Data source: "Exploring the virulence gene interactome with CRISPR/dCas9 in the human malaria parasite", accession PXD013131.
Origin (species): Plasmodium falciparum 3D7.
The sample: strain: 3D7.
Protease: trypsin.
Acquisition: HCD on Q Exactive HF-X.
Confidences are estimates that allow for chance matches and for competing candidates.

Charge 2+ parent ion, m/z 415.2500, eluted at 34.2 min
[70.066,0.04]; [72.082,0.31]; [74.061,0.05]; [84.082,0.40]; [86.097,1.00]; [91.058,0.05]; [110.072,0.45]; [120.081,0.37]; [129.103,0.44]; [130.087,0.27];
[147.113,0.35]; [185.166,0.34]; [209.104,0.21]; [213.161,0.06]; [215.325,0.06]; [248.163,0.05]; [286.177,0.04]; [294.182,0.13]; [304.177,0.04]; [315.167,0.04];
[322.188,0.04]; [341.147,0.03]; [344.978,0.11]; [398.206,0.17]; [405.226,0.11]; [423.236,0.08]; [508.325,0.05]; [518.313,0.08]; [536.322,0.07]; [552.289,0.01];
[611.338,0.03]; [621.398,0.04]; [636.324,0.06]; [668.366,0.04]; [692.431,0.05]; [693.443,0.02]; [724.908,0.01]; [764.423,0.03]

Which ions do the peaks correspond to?
y1 = 147.113, y2 = 294.182, y5 = 621.398, y6 = 692.431, b2 = 209.104, b3 = 322.188, b4 = 423.236, b5 = 536.322, y1-H2O = 129.103, y1-NH3 = 130.087, b3-H2O = 304.177, b4-H2O = 405.226, b5-H2O = 518.313, a5 = 508.325, internal ALT = 286.177, Imm-T = 74.061, Imm-K-NH3 = 84.082, Imm-L/I = 86.097, Imm-H = 110.072, Imm-F = 120.081

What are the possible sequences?
HALTLFK (high, 99%)

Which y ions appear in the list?
y1, y2, y5 and y6.